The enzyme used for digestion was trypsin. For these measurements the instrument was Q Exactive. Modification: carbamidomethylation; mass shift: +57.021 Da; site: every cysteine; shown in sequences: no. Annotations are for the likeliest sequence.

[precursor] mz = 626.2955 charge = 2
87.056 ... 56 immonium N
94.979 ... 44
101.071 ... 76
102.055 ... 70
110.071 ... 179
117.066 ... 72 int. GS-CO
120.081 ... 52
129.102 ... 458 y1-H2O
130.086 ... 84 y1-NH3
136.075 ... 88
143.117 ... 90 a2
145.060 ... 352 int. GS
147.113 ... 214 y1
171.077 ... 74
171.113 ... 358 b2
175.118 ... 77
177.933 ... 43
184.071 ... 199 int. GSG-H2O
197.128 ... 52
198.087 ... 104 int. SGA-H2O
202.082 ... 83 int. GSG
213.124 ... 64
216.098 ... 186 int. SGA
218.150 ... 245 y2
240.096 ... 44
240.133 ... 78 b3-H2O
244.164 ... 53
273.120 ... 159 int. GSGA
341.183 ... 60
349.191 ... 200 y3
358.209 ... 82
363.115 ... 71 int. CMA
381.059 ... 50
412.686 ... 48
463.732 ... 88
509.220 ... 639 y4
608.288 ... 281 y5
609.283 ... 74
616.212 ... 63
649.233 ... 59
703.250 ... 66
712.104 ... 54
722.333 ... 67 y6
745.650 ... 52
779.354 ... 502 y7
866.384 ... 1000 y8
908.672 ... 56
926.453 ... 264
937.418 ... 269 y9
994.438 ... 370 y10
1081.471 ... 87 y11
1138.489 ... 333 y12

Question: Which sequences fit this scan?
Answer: LGSGASGNVCMAK (near certain, 99%)

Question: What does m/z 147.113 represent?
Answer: The annotation at m/z 147.113 is y1, which stands for the last residue (K), charge 1+.

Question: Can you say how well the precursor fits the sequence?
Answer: m/z calculated: 626.2946. Resulting error: +1.4 ppm.

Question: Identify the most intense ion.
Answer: The ion at m/z 866.384 is y8, corresponding to the last 8 residues (SGNVCMAK), charge 1+.